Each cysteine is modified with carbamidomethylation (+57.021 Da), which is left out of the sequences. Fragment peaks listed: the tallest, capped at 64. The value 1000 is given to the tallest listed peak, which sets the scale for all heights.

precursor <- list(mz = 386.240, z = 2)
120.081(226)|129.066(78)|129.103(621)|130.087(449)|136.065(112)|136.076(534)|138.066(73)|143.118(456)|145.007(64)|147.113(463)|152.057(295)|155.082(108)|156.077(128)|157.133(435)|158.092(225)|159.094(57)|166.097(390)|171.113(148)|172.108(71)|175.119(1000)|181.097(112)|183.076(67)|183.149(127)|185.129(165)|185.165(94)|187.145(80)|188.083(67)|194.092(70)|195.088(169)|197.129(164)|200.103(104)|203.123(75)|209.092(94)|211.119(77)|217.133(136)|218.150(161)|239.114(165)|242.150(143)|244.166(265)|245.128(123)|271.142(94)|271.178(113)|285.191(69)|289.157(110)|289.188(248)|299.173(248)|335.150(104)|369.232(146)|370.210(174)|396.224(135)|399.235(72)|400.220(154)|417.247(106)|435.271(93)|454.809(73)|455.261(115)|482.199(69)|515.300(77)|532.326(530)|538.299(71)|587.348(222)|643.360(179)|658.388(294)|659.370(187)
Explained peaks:
ion	m/z
y_1-H2O+	129.103
y_1+	147.113
y_1-NH3+	130.087
a_2+	157.133
y_7+	658.388
internal-GIQ	299.173
y_3+	289.188
y_6+	587.348
internal-AGIQ	370.210
b_2+	185.129
y_2+	218.150
y_4-NH3+	400.220
b_3+	242.150
y_3-H2O+	271.178
y_4+	417.247
internal-QAA	271.142
y_4-H2O+	399.235
Match: IAGIQAAK [0.99]
Mods: none
Chemical formula: C34H62N10O10
Calculated monoisotopic mass: 770.4650 Da
Explained intensity: 34%
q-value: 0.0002
From protein: Cyclic pyranopterin monophosphate synthase (moaC, B4ESV1)
Protein positions: 60-67
Protein's organism: Proteus mirabilis
Stretches of unproven order: none

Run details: Species in the dataset: Candida albicans and Proteus mirabilis HI4320. The proteins were cleaved with trypsin. The spectra were recorded on Q Exactive HF.